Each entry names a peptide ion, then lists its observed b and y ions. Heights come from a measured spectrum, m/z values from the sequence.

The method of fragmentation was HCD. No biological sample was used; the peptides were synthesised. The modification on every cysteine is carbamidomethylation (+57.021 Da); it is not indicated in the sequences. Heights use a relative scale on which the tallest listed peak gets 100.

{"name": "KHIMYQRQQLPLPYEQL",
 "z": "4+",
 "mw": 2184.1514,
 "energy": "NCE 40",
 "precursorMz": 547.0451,
 "mz": [607.317, 663.859, 132.102, 768.927, 543.287, 712.385, 266.161, 405.213, 379.245, 649.319, 260.160, 510.286, 225.121, 442.908, 817.453, 475.259, 1085.567, 362.527, 127.087, 1213.626],
 "h": [100, 86, 56, 37, 32, 28, 22, 19, 17, 14, 8, 6, 6, 6, 5, 5, 3, 3, 2, 2],
 "ion": ["b9++", "b10++", "y1", "b12++", "b8++", "b11++", "b2", "b9+++", "b3", "y5", "y2", "b4", "b5+++", "b10+++", "b13++", "b11+++", "b8", "b8+++", "b3+++", "b9"]}

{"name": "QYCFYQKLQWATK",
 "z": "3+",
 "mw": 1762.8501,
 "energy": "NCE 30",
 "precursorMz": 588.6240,
 "mz": [583.322, 656.856, 736.871, 746.420, 874.515, 505.277, 633.336, 248.160, 292.129, 437.761, 147.113, 319.198, 1002.573, 818.403, 501.790, 1165.636, 599.228, 762.292, 373.713, 452.160, 890.350],
 "h": [100, 96, 95, 67, 49, 48, 44, 36, 33, 26, 25, 21, 18, 18, 12, 10, 7, 4, 2, 2, 2],
 "ion": ["y9++", "y10++", "y11++", "y6", "y7", "y4", "y5", "y2", "b2", "y7++", "y1", "y3", "y8", "y12++", "y8++", "y9", "b4", "b5", "y6++", "b3", "b6"]}

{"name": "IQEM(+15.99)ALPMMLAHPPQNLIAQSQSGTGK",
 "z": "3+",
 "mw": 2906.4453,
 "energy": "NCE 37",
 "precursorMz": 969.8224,
 "mz": [242.150, 1525.797, 863.422, 449.235, 371.193, 664.326, 763.402, 362.203, 225.121, 204.134, 305.182, 792.385, 1428.744, 577.294, 147.113, 589.265, 976.506, 1103.559, 518.228, 1203.633, 831.932, 1089.590, 1331.691, 740.361],
 "h": [100, 73, 68, 65, 58, 49, 46, 42, 41, 37, 27, 21, 17, 17, 15, 12, 10, 10, 8, 8, 7, 6, 6, 4],
 "ion": ["b2", "y15", "y9", "y5", "b3", "y7", "y15++", "y4", "y5++", "y2", "y3", "y8", "y14", "y6", "y1", "b5", "y10", "y21++", "b4", "y12", "y16++", "y11", "y13", "b13++"]}

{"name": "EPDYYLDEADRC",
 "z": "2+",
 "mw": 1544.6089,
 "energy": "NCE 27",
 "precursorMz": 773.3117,
 "mz": [878.367, 765.283, 650.256, 1041.431, 521.214, 521.219, 450.177, 335.150, 708.790, 1204.494, 1319.521, 179.048, 505.193, 668.256, 342.130, 781.340, 602.751, 227.103, 896.367, 660.264, 684.291, 439.687, 1367.575, 1025.410, 1416.574, 1211.474],
 "h": [100, 85, 69, 54, 28, 28, 14, 13, 10, 7, 6, 5, 5, 4, 3, 2, 2, 1, 1, 1, 1, 1, 1, 1, 1, 1],
 "ion": ["y7", "y6", "y5", "y8", "y4", "y8++", "y3", "y2", "y11++", "y9", "y10", "y1", "b4", "b5", "b3", "b6", "y9++", "b2", "b7", "y10++", "b11++", "y7++", "b11", "b8", "y11", "b10"]}

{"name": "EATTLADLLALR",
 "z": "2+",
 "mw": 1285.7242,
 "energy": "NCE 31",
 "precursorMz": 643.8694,
 "mz": [771.472, 884.556, 700.435, 985.604, 585.408, 359.240, 1086.652, 472.324, 201.087, 175.119, 302.135, 288.203, 516.266, 587.304, 403.182],
 "h": [100, 41, 41, 26, 19, 18, 15, 13, 11, 8, 5, 5, 3, 2, 1],
 "ion": ["y7", "y8", "y6", "y9", "y5", "y3", "y10", "y4", "b2", "y1", "b3", "y2", "b5", "b6", "b4"]}

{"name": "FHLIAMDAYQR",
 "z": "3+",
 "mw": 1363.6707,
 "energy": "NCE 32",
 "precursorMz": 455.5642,
 "mz": [652.305, 175.119, 466.241, 398.219, 285.135, 537.278, 582.340, 303.178, 511.303, 828.407, 233.624, 713.380],
 "h": [100, 53, 41, 39, 35, 32, 30, 26, 18, 4, 4, 4],
 "ion": ["y5", "y1", "y3", "b3", "b2", "y4", "b5", "y2", "b4", "b7", "y3++", "b6"]}

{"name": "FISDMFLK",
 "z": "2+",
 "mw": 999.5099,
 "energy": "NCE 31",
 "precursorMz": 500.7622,
 "mz": [740.365, 260.197, 538.306, 853.449, 261.160, 407.265, 594.259, 653.333, 147.113, 463.219, 348.192],
 "h": [100, 18, 16, 15, 10, 9, 7, 6, 6, 2, 1],
 "ion": ["y6", "y2", "y4", "y7", "b2", "y3", "b5", "y5", "y1", "b4", "b3"]}

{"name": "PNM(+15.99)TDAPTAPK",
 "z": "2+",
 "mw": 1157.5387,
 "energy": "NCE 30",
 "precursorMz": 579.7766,
 "mz": [244.166, 212.103, 584.340, 800.415, 513.303, 947.450, 147.113, 699.367, 359.138, 915.388, 575.213, 1061.493, 531.250, 315.203, 646.250],
 "h": [100, 38, 34, 33, 30, 26, 19, 19, 17, 17, 17, 16, 14, 11, 8],
 "ion": ["y2", "b2", "y6", "y8", "y5", "y9", "y1", "y7", "b3", "b9", "b5", "y10", "y10++", "y3", "b6"]}

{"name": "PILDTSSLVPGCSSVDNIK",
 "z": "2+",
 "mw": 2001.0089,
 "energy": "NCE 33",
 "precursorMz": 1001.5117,
 "mz": [1076.504, 211.144, 439.255, 1175.573, 324.228, 1462.721, 489.267, 979.451, 1375.689, 714.367, 762.399, 926.519, 540.303, 827.451, 374.240, 922.430, 147.113],
 "h": [100, 33, 28, 15, 12, 8, 7, 6, 6, 6, 6, 5, 5, 5, 5, 4, 4],
 "ion": ["y10", "b2", "b4", "y11", "b3", "y14", "y4", "y9", "y13", "b7", "y7", "b9", "b5", "b8", "y3", "y8", "y1"]}

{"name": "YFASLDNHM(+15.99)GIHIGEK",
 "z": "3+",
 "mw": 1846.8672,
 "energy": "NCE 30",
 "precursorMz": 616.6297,
 "mz": [769.375, 733.856, 311.139, 842.909, 333.177, 147.113, 576.285, 690.340, 446.261, 583.320, 633.798, 753.425, 900.461, 519.263, 276.155, 382.176, 1037.520, 1151.563, 1266.590],
 "h": [100, 32, 29, 28, 22, 16, 14, 14, 13, 13, 11, 11, 8, 7, 4, 3, 2, 2, 2],
 "ion": ["y14++", "y13++", "b2", "y15++", "y3", "y1", "y10++", "y12++", "y4", "y5", "y11++", "y7", "y8", "y9++", "y2", "b3", "y9", "y10", "y11"]}